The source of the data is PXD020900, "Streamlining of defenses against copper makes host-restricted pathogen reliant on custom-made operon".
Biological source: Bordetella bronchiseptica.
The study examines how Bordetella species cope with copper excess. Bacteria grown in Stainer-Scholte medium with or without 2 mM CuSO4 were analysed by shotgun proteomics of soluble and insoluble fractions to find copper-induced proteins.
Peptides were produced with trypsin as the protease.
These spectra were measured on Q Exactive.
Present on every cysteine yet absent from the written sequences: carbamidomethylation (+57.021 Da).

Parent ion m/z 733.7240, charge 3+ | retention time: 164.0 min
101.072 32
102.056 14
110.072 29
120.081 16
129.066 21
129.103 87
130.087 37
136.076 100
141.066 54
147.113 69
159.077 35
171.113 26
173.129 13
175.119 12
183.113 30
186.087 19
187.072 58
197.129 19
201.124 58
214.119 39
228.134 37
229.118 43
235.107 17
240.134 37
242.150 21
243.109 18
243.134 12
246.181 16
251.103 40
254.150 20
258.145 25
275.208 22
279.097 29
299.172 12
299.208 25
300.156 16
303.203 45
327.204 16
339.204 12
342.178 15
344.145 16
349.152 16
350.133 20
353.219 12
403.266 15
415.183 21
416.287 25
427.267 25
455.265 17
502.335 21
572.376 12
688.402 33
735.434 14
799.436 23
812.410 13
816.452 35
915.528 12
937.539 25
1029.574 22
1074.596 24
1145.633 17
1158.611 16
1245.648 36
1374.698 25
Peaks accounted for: 101.072 a2; 102.056 imm(E); 129.066 b2; 129.103 y1-H2O; 130.087 y1-NH3; 147.113 y1; 214.119 GGV internal; 228.134 LGG internal; 240.134 LGS-H2O internal; 242.150 b3; 258.145 LGS internal; 275.208 y2; 299.172 b4; 327.204 LGGV internal; 342.178 NVQ internal; 403.266 y3; 427.267 a6; 455.265 b6; 502.335 y4; 688.402 y6; 799.436 y7-NH3; 816.452 y7; 915.528 y8; 1029.574 y9; 1158.611 y10; 1245.648 y11; 1374.698 y12
Best hit: GALGGVLGSLESENVQGEVQKK (0.99)
Chemical formula: C93H159N27O34; Calculated mass: 2198.1543 Da; Intensity explained: 44%; Bonds covered: 15 of 21; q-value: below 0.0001; Taxon: Bordetella bronchiseptica